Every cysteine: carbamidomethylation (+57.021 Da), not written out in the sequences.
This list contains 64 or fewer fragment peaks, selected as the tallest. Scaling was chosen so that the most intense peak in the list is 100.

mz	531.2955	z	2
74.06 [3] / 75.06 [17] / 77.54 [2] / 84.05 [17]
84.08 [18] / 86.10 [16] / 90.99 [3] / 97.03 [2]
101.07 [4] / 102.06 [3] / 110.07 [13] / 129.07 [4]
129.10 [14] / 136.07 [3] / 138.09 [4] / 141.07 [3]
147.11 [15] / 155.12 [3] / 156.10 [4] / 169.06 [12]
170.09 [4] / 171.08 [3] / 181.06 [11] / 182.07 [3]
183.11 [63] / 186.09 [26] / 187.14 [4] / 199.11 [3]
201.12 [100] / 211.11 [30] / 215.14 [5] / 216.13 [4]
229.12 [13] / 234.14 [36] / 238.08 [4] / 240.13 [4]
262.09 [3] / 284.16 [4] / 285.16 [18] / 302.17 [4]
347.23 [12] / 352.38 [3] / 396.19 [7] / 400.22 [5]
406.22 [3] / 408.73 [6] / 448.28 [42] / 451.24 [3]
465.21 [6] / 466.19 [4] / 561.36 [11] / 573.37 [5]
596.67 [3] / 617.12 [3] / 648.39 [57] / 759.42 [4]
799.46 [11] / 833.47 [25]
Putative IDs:
- EVGQSITLSK [0.99]
Mods: none; Molecular formula: C45H80N12O17; Calculated monoisotopic mass: 1060.5764 Da; Error: +0.0 ppm; Bond coverage: 7 of 9; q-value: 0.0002; Residues whose order the peaks leave open: E1-V2, G3-Q4
Matched peaks:
a2	201.12
y6	648.39
y4	448.28
y2	234.14
b2-H2O	211.11
internal GQ	186.09
y8	833.47
internal VGQ	285.16
Imm-K-NH3	84.08
Imm-E-H2O	84.05
Imm-L/I	86.10
y1	147.11
y1-H2O	129.10
b2	229.12
y3	347.23
y5	561.36
b4-H2O	396.19
y8-NH3++	408.73
internal IT	215.14
y7-NH3	759.42
y2-H2O	216.13
internal IT-CO	187.14
Imm-Q	101.07
internal SIT	302.17
internal SIT-H2O	284.16
a1	102.06
Imm-T	74.06

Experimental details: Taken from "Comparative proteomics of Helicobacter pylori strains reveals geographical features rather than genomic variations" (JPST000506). Experimental condition: organism: Helicobacter pylori. Cleavage enzyme: trypsin.